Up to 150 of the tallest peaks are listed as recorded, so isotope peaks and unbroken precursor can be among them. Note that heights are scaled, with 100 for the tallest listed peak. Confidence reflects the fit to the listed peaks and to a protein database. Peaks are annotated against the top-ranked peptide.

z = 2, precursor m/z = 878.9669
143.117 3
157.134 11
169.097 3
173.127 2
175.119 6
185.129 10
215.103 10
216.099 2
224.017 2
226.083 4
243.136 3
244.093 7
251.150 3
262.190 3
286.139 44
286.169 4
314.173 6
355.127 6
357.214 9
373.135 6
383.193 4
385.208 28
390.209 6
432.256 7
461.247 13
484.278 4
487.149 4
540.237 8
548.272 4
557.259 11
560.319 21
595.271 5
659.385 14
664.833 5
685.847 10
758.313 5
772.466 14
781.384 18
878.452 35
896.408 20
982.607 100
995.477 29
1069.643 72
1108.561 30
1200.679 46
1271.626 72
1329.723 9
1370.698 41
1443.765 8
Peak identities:
a2 157.134
y1 175.119
b2 185.129
internal TN 216.099
internal EN-18 226.083
internal LE 243.136
internal EN 244.093
b3 314.173
internal ENE-18 355.127
internal ENE 373.135
y3 390.209
y4 461.247
b5-17 540.237
b5 557.259
y5 560.319
y6 659.385
y7 772.466
y9 982.607
y10 1069.643
y11 1200.679
y12 1329.723
y13 1443.765
Proposed sequence: ALENEMSPILVVATNR, very strong, 99%
Mods: none
Error: +0.2 ppm
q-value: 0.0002
Order not fixed by the main ion series: A1-L2, P8-I9, T14-N15

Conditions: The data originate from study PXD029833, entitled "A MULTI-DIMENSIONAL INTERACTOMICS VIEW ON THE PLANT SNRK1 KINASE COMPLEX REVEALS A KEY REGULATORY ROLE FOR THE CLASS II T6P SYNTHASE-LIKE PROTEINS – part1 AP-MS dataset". The sample was taken from Arabidopsis thaliana. The digestion used trypsin.